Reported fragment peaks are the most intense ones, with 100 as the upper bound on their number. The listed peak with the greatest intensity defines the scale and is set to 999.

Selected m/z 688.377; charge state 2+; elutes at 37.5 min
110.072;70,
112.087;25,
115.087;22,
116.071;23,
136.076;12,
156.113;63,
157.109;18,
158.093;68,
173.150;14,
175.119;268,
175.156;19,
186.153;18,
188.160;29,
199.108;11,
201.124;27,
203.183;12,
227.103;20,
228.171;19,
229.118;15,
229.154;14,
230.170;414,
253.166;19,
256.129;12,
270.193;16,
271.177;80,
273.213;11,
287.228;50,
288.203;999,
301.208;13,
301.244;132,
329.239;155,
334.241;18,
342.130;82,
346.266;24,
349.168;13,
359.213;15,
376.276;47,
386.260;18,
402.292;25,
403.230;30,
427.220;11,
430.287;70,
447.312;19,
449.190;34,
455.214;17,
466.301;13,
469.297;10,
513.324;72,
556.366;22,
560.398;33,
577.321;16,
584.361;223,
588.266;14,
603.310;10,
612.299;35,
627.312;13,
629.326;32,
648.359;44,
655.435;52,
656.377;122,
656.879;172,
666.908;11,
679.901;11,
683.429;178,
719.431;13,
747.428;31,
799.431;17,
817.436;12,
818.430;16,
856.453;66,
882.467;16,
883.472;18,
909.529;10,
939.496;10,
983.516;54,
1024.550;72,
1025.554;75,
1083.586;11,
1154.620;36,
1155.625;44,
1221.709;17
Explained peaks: [(175.12, "y(1)"), (288.20, "y(2)"), (403.23, "y(3)"), (629.33, "y(5)"), (799.43, "y(7)"), (329.24, "b(1)"), (430.29, "b(2)"), (577.32, "b(3)"), (648.36, "b(4)"), (747.43, "b(5)"), (157.11, "y(1)-H2O"), (158.09, "y(1)-NH3"), (270.19, "y(2)-H2O"), (271.18, "y(2)-NH3"), (612.30, "y(5)-NH3"), (882.47, "y(8)-CH4SO"), (983.52, "y(9)-CH4SO"), (513.32, "b(3)-CH4SO"), (584.36, "b(4)-CH4SO"), (683.43, "b(5)-CH4SO"), (909.53, "b(7)-CH4SO"), (1024.55, "b(8)-CH4SO"), (301.24, "a(1)"), (402.29, "a(2)"), (719.43, "a(5)"), (656.38, "precursor-CH4SO^2"), (199.11, "int PE-CO"), (201.12, "int DL-CO"), (227.10, "int PE"), (229.12, "int DL"), (342.13, "int PED"), (455.21, "int PEDL"), (112.09, "immonium R-NH3"), (230.17, "whole tag"), (656.88, "precursor-CH4SO^2 iso1"), (883.47, "y(8)-CH4SO iso1"), (1025.55, "b(8)-CH4SO iso1")]
Peptide: [+229.1629]-VTM[+15.9949]AVPEDLR
Estimated probability: 0.99
Modified residues: a TMT 6/10/11-plex tag on the N-terminus and oxidation on M3
Theoretical neutral mass: 1374.7380 Da
Matched intensity: 78%
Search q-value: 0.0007
Protein: RNA-binding protein FXR2 (Fxr2, Q9WVR4)
Protein positions: 139-148
Taxon: Mus musculus
Stretches of unproven order: P6-E7

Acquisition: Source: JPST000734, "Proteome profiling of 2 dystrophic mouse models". The origin of the sample is Mus musculus. Conditions of this sample: strain: C57BL/6 background; material: tibialis anterior muscle; health: mixed: healthy and Duchenne muscular dystrophy models; multiplexed genotypes: wild type, mdx, mdx52 (3 mice each); fraction: IEF fraction 39. Digest: trypsin. These are HCD spectra acquired on Q Exactive.